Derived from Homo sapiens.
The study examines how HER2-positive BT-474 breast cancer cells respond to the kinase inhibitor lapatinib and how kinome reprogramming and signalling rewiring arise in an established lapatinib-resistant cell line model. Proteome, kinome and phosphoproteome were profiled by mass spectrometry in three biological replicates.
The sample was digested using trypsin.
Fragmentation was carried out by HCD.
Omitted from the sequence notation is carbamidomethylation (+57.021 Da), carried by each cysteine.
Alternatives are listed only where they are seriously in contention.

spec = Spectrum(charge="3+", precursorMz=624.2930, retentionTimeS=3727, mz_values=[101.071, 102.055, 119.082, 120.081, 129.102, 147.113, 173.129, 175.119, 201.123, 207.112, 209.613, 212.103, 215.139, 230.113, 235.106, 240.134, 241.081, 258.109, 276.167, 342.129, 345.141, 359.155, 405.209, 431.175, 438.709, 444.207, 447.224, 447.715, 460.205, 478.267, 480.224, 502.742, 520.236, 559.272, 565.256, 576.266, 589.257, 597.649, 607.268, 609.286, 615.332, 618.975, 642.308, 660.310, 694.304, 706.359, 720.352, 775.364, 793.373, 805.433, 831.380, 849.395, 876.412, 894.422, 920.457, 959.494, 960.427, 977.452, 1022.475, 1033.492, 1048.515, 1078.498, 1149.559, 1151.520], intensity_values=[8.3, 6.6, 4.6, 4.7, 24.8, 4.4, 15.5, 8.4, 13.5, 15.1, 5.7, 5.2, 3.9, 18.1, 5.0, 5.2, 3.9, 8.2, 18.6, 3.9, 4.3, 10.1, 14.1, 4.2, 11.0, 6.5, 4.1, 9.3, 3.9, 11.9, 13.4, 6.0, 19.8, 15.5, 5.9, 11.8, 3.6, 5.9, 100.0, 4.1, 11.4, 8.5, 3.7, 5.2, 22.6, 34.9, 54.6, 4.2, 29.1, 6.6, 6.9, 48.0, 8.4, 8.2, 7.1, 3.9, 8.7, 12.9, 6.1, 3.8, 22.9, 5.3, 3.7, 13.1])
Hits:
1. SFKSDEVTQEISDETR: confident
Precursor error: -1.1 ppm; Intensity explained: 72%; Protein: Mitogen-activated protein kinase kinase kinase kinase 5 (MAP4K5, Q9Y4K4); Residues: 794-809; Protein's organism: Homo sapiens; Observed mass: 1869.857 Da; Order not shown by the fragments: S1-F2, K3-D5
Peaks accounted for: 175.119 = y(1); 276.167 = y(2); 405.209 = y(3); 520.236 = y(4); 607.268 = y(5); 720.352 = y(6); 849.395 = y(7); 977.452 = y(8); 1078.498 = y(9); 235.106 = b(2); 565.256 = b(5); 694.304 = b(6); 793.373 = b(7); 894.422 = b(8); 447.715 = b(8)^2+; 1022.475 = b(9); 1151.520 = b(10); 576.266 = b(10)^2+; 589.257 = y(5)-H2O; 831.380 = y(7)-H2O; 960.427 = y(8)-NH3; 480.224 = y(8)-H2O^2+; 775.364 = b(7)-H2O; 876.412 = b(8)-H2O; 438.709 = b(8)-H2O^2+; 502.742 = b(9)-H2O^2+; 207.112 = a(2); 173.129 = int VT-CO; 201.123 = int VT; 212.103 = int TQ-H2O; 230.113 = int TQ; 258.109 = int QE; 359.155 = int TQE; 431.175 = int SDEV; 460.205 = int KSDE; 101.071 = Imm-Q; 102.055 = Imm-E; 120.081 = Imm-F